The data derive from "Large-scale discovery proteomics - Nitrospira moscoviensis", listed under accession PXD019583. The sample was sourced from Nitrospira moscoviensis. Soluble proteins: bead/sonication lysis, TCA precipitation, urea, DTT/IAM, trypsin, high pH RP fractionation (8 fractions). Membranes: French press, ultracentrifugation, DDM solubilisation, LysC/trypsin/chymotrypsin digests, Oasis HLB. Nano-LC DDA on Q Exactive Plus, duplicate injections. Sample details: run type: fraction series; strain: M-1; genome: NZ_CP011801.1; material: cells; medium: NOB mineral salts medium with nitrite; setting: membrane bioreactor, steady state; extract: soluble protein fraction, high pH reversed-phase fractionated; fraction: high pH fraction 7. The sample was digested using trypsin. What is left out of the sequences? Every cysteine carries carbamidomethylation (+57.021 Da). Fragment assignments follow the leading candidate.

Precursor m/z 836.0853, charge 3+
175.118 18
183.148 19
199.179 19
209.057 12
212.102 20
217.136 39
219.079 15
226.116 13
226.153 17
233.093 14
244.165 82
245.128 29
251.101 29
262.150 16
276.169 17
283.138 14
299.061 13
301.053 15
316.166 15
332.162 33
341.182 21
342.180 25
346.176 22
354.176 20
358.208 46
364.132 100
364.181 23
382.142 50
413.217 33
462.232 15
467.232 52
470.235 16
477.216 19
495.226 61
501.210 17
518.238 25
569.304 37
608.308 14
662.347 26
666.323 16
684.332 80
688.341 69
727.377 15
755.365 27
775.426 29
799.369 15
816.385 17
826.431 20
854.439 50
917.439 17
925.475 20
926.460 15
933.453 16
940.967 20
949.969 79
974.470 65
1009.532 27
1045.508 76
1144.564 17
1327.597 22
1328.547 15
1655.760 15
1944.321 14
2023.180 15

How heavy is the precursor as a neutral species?
Taking the proton mass 1.00728 off the m/z and then multiplying by 3 gives 2505.234 Da.

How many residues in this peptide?
The peptide is 24 residues long.

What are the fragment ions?
244.165 [y_2], 358.208 [y_3], 518.238 [y_4], 316.166 [y_5^2], 688.341 [y_6], 917.439 [y_8], 974.470 [y_9], 1045.508 [y_10], 1144.564 [y_11], 949.969 [y_19^2], 251.101 [b_2], 382.142 [b_3], 495.226 [b_4], 608.308 [b_5], 226.153 [y_2-H2O], 341.182 [y_3-NH3], 501.210 [y_4-NH3], 799.369 [y_7-NH3], 940.967 [y_19-H2O^2], 233.093 [b_2-H2O], 364.132 [b_3-H2O], 477.216 [b_4-H2O], 467.232 [a_4], 212.102 [int(NP)], 219.079 [int(SM)], 245.128 [int(PF)], 332.162 [int(SMI)], 342.180 [int(PPF)], 413.217 [int(PPFA)], 470.235 [int(PPFAG)], 569.304 [int(PPFAGV)]

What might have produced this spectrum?
YSMIIPPFAGVDAVAGTQGLCNPK
Match confidence: 99%

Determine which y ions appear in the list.
y2, y3, y4, y5, y6, y8, y9, y10, y11 and y19.